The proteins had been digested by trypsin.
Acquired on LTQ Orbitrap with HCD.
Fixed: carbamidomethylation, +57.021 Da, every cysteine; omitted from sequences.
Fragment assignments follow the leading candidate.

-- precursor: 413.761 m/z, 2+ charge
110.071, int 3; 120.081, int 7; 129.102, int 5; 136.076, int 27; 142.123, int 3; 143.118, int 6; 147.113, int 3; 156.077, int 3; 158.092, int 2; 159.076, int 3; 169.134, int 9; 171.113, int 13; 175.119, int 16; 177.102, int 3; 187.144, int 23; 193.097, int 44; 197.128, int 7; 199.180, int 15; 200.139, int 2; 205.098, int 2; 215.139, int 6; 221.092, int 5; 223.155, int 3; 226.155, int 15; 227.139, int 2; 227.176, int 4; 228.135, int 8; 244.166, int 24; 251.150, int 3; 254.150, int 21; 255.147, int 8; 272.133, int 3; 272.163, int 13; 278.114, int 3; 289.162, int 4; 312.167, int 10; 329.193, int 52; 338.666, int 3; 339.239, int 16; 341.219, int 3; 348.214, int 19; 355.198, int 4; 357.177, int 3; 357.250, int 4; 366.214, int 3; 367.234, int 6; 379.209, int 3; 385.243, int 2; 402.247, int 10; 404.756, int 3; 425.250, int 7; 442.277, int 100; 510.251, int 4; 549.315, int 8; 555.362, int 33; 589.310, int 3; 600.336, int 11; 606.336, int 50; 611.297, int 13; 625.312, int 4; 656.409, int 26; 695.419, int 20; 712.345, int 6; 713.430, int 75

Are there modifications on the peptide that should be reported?
No, there is none to report.

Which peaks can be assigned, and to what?
y1 (175.119) | y3 (329.193) | y4 (442.277) | y5 (555.362) | y6 (656.409) | y7 (713.430) | b2 (171.113) | b3 (272.163) | b4 (385.243) | y1-NH3 (158.092) | y2-NH3 (255.147) | y3-NH3 (312.167) | y4-NH3 (425.250) | y7-H2O (695.419) | y7-H2O 2+ (348.214) | b3-H2O (254.150) | b4-H2O (367.234) | a2 (143.118) | a3 (244.166) | a4 (357.250) | prec-H2O 2+ (404.756) | internal-GT (159.076) | internal-TI-CO (187.144) | internal-TI-H2O (197.128) | internal-IL-CO (199.180) | internal-TI (215.139) | internal-IL (227.176)

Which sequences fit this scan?
LGTILGPR
Estimated probability: 99%

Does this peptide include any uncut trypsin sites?
None were missed.

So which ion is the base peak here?
Assignment for m/z 442.277: y4, i.e. the last 4 residues (LGPR), charge 1+.

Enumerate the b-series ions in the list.
b2, b3 and b4.

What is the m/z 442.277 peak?
The ion observed at m/z 442.277 is y4. It represents the last 4 residues (LGPR), charge 1+.